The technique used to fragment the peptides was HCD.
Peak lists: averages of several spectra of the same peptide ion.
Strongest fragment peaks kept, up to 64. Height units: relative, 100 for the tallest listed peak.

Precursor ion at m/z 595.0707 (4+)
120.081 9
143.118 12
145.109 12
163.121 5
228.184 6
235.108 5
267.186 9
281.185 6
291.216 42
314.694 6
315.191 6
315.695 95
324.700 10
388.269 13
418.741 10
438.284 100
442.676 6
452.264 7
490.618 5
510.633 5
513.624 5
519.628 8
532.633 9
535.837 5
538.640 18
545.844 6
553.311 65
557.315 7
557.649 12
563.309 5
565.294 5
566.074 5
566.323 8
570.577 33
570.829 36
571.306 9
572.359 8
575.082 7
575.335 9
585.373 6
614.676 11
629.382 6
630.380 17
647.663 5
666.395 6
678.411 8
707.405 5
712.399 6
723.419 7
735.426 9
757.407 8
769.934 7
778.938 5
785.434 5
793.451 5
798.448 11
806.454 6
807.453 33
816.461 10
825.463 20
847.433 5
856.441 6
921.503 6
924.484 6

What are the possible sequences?
1) [iTRAQ4plex]-GSK[iTRAQ4plex]S[Phospho]PAK[iTRAQ4plex]VGEGGSGIDFK[iTRAQ4plex] (very high)

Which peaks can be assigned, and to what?
120.081: Imm-F, 145.109: tag ion, 281.185: b3^2, 291.216: y1, 315.695: b4-H3PO4^2, 324.700: y4-H2O^2, 438.284: y2, 535.837: b7-H3PO4^2, 553.311: y3, 570.577: p-H3PO4^4, 570.829: p-H3PO4^4+i, 571.306: b14^3, 585.373: b8-H3PO4^2, 630.380: b4-H3PO4, 666.395: y4, 678.411: b10-H3PO4^2, 723.419: y5, 735.426: b12-H3PO4^2, 778.938: b13-H3PO4^2, 807.453: b14-H3PO4^2, 816.461: y14-H2O^2, 825.463: y14^2, 847.433: b14-H2O^2, 856.441: b14^2, 921.503: b16-H3PO4^2, 924.484: y8

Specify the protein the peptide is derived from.
E3 ubiquitin-protein ligase HUWE1 (Huwe1, Q7TMY8), residues 3554 to 3571.

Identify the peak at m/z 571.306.
Identity of m/z 571.306: b14^3 - the first 14 residues (GSKSPAKVGEGGSG), charge 3+.

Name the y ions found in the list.
y1, y2, y3, y4, y5, y8 and y14.

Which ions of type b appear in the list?
b3 and b14.